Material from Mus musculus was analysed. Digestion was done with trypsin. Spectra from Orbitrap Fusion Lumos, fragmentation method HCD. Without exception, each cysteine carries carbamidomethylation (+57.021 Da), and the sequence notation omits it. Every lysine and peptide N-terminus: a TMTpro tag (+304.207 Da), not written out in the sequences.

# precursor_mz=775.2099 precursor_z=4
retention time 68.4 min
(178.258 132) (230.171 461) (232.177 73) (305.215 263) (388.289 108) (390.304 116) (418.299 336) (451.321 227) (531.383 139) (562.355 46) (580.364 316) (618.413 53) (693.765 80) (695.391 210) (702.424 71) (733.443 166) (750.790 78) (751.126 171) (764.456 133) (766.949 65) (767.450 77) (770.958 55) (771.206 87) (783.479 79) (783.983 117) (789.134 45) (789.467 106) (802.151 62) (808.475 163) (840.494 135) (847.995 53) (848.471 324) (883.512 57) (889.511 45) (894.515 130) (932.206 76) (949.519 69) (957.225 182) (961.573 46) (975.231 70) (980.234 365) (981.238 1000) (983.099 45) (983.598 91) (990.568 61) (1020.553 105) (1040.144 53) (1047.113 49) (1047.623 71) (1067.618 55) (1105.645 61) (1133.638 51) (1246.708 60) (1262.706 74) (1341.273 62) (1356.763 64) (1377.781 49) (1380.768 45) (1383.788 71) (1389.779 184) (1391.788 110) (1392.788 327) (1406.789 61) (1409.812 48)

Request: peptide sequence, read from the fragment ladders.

With a charge of 4+, the precursor at m/z 775.2099 amounts to 3096.810 Da as a neutral molecule.

Beginning at water plus a proton (19.018), read the y ions from the C-terminus:
y1 451.321: +432.303 = K(+304.21)
y2 580.364: +129.043 = E
y3 695.391: +115.027 = D
y4 808.475: +113.084 = L/I
Last y -> MH+ (whole peptide): 2289.34 = residues left unassigned

b series read N-terminus first; origin at a proton (1.007):
b1 418.299: +417.292 = L/I with the terminal +304.21
b2 531.383: +113.084 = L/I
b3 618.413: +87.030 = S
b4 733.443: +115.030 = D
b5 848.471: +115.028 = D
b6 949.519: +101.048 = T
b7 1020.553: +71.034 = A
b8 1133.638: +113.085 = L/I

Across the two ladders, b 1133.638 to the complement of y 808.475: 1156.71 = residues left unassigned

These singly charged ions give only part of the sequence: LLSDDTAL{1156.71}LDEK. Leu and Ile weigh the same, so both are written L.

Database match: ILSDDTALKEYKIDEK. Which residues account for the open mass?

1156.71: K[+304.2071]EYK[+304.2071], 1156.710 by calculation
Whole peptide: calculated 3096.806 Da, measured 3096.810.

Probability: 0.99
Ions assigned:
y1 451.321
y2 580.364
y3 695.391
y4 808.475
y6²⁺ 702.424
y7²⁺ 766.949
y8²⁺ 983.099
y11³⁺ 750.790
y12³⁺ 789.134
b1 418.299
b2 531.383
b3 618.413
b4 733.443
b5 848.471
b6 949.519
b7 1020.553
b8 1133.638
b9²⁺ 783.479
b10²⁺ 847.995
y2-H2O 562.355
a1 390.304
a8 1105.645
prec-NH3⁴⁺ 770.958
intact tag 305.215
y11³⁺ 13C 751.126
y7²⁺ 13C 767.450
prec-NH3⁴⁺ 13C 771.206
b9²⁺ 13C 783.983
y12³⁺ 13C 789.467
y8²⁺ 13C 983.598